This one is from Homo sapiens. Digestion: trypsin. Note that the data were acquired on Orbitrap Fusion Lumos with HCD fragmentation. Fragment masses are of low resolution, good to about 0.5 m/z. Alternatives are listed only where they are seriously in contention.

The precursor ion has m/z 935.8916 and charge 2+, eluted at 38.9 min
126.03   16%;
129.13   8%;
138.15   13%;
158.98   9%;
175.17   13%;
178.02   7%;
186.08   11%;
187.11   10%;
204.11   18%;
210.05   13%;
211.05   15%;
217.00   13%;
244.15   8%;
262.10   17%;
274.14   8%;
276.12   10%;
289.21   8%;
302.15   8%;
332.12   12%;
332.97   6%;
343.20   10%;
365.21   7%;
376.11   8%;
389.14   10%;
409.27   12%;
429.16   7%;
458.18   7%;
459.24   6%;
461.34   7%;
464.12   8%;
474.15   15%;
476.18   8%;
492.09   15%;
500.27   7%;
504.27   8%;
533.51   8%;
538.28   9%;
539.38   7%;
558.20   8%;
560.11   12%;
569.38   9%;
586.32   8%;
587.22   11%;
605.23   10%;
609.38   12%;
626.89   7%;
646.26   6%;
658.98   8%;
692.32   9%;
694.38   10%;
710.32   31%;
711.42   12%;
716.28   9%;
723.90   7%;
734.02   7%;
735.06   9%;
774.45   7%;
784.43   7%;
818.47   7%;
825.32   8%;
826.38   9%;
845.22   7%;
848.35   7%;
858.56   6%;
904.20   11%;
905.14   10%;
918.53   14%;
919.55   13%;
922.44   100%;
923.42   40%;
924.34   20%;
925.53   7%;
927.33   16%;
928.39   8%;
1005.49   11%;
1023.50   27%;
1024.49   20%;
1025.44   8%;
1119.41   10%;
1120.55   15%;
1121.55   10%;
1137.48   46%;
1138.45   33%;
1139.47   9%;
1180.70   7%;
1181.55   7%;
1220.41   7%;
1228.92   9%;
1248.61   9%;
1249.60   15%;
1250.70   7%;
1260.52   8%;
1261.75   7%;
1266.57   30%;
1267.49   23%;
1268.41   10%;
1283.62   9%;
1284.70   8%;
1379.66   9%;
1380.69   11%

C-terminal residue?
Arginine [R].

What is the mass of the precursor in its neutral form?
1869.769 Da, from (m/z − 1.00728) × 2.

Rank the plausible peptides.
#1 TDDGCLENTPDTAEFSR [0.99]

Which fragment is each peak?
175.17: y1
262.10: y2
409.27: y3
538.28: y4
609.38: y5
710.32: y6
825.32: y7
922.44: y8
1023.50: y9
1137.48: y10
569.38: y10^2
1266.57: y11
1379.66: y12
217.00: b2
332.12: b3
389.14: b4
492.09: b5
605.23: b6
848.35: b8
244.15: y2-H2O
692.32: y6-H2O
474.15: b5-H2O
587.22: b6-H2O
716.28: b7-H2O
464.12: a5
711.42: y6 M+1
923.42: y8 M+1
1024.49: y9 M+1
1138.45: y10 M+1
1267.49: y11 M+1